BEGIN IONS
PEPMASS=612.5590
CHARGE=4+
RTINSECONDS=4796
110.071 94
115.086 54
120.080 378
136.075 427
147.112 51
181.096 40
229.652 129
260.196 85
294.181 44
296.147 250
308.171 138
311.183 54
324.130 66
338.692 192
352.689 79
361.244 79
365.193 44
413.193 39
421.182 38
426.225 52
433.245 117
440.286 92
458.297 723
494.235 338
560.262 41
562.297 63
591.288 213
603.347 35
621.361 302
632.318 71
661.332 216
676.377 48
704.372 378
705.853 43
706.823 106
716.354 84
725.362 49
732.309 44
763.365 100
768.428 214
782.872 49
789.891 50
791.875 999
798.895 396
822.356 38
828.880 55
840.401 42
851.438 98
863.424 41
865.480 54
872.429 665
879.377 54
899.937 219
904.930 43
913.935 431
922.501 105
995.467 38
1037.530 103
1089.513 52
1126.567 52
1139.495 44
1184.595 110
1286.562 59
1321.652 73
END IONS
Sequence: AVHGEPLFFQHFDGPFYPTLK [0.99]
Modified residues: none
Precursor mass error: -1.7 ppm
Cleavages seen: 18 of 20
Order taken from the database: A1-H3
Annotation: {"immonium H": 110.071, "immonium F": 120.080, "immonium Y": 136.075, "y(1)": 147.112, "y(4)++": 229.652, "y(2)": 260.196, "b(6)++": 296.147, "b(3)": 308.171, "y(5)++": 311.183, "internal HGE": 324.130, "b(7)++": 352.689, "y(3)": 361.244, "b(4)": 365.193, "internal FQH": 413.193, "internal HGEP": 421.182, "b(8)++": 426.225, "y(7)++": 433.245, "y(4)-H2O": 440.286, "y(4)": 458.297, "b(5)": 494.235, "internal FFQH": 560.262, "b(6)": 591.288, "y(5)-H2O": 603.347, "y(5)": 621.361, "b(11)++": 632.318, "y(11)++": 661.332, "a(7)": 676.377, "b(7)": 704.372, "b(12)++": 705.853, "y(12)-H2O++": 716.354, "y(12)++": 725.362, "b(13)++": 763.365, "y(6)": 768.428, "b(14)-H2O++": 782.872, "y(13)-H2O++": 789.891, "b(14)++": 791.875, "y(13)++": 798.895, "b(15)++": 840.401, "b(8)": 851.438, "y(14)-H2O++": 863.424, "y(7)": 865.480, "y(14)++": 872.429, "b(16)-H2O++": 904.930, "b(16)++": 913.935, "y(8)": 922.501, "b(17)++": 995.467, "y(9)": 1037.530, "b(10)": 1126.567, "y(10)": 1184.595, "y(11)": 1321.652}

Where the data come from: Species listed for the study: Yarrowia lipolytica and Rhodotorula toruloides. Sample conditions: strain: IFO0880; material: cells; method: label-free data-dependent acquisition, Orbitrap Fusion Lumos. The sample was digested using trypsin. MS2 fragmentation method: HCD.